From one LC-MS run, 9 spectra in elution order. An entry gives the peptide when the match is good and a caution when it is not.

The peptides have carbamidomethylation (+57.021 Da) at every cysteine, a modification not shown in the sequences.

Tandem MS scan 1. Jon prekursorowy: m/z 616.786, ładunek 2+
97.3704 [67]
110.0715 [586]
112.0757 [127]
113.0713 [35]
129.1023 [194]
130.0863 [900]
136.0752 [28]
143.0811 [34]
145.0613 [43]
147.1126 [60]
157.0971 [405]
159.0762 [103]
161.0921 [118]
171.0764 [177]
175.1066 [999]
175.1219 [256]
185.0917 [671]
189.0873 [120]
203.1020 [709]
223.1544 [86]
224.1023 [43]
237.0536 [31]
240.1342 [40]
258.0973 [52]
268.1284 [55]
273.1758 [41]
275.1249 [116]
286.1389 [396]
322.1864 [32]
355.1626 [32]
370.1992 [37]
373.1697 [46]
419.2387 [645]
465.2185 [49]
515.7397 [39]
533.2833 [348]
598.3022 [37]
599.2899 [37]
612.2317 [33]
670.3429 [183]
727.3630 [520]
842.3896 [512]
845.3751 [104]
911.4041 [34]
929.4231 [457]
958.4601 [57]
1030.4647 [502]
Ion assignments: nothing assigned
Best candidate: none found
Measured neutral mass: 1231.557 Da

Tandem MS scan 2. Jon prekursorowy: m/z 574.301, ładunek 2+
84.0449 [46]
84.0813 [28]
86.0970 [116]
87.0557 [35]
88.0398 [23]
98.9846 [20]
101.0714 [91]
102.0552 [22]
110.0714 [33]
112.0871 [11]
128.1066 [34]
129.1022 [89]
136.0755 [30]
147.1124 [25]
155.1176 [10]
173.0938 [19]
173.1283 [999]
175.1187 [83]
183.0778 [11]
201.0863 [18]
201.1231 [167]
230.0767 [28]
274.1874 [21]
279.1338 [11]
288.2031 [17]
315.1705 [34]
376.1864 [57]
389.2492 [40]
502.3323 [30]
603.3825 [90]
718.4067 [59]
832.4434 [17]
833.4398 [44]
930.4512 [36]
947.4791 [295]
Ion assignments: nothing assigned
Best candidate: not identified
Measured neutral mass: 1146.587 Da

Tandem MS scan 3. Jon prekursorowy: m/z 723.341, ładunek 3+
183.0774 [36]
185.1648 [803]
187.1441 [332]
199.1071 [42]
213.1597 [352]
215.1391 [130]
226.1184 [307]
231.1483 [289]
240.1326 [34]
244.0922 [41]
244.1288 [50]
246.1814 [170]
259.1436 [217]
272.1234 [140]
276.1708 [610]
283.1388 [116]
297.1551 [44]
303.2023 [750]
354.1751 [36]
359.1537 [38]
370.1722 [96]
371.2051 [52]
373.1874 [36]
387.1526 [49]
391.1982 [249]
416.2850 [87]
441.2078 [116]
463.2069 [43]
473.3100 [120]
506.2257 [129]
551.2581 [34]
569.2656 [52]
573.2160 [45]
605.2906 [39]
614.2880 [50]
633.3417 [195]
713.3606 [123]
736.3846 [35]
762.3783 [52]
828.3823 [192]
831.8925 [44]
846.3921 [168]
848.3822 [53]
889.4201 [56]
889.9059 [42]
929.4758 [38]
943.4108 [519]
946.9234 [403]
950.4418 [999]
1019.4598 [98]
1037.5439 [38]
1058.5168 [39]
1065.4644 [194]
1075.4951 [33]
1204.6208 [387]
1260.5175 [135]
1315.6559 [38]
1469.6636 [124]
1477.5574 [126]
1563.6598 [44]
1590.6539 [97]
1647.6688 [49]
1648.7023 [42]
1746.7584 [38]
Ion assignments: nothing assigned
Best candidate: unassigned
Measured neutral mass: 2167.001 Da

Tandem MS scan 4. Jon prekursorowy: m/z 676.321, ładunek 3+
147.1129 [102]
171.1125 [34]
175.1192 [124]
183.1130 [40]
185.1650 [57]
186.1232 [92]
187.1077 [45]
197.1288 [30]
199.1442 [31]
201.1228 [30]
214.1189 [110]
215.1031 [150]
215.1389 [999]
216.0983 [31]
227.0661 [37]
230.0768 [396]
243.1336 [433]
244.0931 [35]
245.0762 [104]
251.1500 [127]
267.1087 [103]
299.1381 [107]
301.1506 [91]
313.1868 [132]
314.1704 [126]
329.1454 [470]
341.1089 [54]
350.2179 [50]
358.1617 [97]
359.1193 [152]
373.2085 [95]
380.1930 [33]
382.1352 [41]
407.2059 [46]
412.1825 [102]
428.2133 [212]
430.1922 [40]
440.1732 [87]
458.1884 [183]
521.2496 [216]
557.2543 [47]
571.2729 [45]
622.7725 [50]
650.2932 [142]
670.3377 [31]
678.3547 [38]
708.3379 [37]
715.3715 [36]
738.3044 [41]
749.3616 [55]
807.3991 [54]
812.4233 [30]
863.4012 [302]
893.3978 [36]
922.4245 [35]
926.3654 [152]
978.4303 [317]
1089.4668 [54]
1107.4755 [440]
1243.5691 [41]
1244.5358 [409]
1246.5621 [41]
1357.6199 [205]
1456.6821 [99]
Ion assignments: nothing assigned
Best candidate: unassigned
Measured neutral mass: 2025.941 Da

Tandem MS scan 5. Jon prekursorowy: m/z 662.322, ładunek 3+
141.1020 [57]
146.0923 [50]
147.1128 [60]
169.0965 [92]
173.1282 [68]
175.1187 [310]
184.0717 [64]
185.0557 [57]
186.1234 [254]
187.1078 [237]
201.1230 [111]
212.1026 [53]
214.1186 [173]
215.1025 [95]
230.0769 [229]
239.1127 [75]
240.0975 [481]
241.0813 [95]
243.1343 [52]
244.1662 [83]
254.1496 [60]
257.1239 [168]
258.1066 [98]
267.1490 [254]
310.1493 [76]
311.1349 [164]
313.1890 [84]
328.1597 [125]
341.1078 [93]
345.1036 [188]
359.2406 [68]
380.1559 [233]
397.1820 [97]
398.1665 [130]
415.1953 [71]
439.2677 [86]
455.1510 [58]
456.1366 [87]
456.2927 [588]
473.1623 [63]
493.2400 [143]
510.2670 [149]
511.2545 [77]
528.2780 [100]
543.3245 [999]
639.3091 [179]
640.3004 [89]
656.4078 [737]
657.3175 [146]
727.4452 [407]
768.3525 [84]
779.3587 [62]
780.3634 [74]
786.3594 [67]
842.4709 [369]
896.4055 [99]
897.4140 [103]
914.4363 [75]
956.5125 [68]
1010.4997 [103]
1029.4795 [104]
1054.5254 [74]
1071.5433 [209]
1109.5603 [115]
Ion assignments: nothing assigned
Best candidate: unknown
Measured neutral mass: 1983.944 Da

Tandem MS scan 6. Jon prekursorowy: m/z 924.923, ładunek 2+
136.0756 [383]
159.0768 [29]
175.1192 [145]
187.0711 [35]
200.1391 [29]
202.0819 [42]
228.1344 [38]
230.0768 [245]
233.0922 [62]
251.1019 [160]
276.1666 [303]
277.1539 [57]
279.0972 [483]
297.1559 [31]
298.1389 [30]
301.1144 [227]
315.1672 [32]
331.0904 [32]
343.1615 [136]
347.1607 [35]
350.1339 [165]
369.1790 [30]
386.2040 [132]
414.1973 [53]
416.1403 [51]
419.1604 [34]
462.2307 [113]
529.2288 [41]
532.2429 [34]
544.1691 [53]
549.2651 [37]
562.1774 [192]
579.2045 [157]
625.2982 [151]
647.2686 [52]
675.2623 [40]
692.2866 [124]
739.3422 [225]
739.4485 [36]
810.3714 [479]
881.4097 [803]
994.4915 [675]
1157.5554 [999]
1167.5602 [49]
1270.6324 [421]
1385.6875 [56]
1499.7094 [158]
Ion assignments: nothing assigned
Best candidate: not identified
Measured neutral mass: 1847.831 Da
Part of the spectrum fits: YDANNIYLAANYGETR (2+), giving 175.12 -> y1, 276.17 -> y2, 279.10 -> b2, 350.13 -> b3, 462.23 -> y4, 625.30 -> y5, 739.34 -> y6, 810.37 -> y7, 881.41 -> y8, 994.49 -> y9, 1157.56 -> y10

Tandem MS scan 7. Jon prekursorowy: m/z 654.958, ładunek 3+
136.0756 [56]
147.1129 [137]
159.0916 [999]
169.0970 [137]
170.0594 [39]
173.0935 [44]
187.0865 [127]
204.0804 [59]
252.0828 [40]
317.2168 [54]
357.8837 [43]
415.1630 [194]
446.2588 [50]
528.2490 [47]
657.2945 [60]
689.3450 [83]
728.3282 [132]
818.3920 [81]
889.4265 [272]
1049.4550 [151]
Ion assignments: nothing assigned
Best candidate: no confident match
Measured neutral mass: 1961.852 Da

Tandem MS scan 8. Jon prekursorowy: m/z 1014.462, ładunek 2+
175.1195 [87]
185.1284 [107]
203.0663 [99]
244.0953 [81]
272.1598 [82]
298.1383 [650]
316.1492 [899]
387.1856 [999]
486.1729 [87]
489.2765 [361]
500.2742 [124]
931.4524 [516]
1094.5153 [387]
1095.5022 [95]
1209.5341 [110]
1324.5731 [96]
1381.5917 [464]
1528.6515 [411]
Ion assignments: nothing assigned
Best candidate: unassigned
Measured neutral mass: 2026.909 Da

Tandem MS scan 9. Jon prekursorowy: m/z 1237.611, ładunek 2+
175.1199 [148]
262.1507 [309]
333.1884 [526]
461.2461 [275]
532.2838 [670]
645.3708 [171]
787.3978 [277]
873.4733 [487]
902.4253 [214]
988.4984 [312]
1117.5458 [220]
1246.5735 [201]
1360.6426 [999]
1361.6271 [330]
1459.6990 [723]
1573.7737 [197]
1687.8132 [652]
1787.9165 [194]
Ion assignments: nothing assigned
Best candidate: not identified
Measured neutral mass: 2473.207 Da

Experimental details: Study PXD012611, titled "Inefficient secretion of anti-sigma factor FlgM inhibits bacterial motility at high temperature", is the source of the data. Source organism: Escherichia coli. The study compares the proteome and transcriptome of Escherichia coli grown at 37°C and at febrile 42°C to explain why motility drops at high temperature. Proteomes were measured by data-independent acquisition, with a project-specific spectral library built from a pooled peptide sample split into high-pH fractions. Conditions of this sample: run type: fraction series; material: cells; pool: peptides of all growth temperatures (37°C and 42°C); extract: high pH reversed-phase peptide fraction. The proteins were cleaved with trypsin. Instrument | Q Exactive.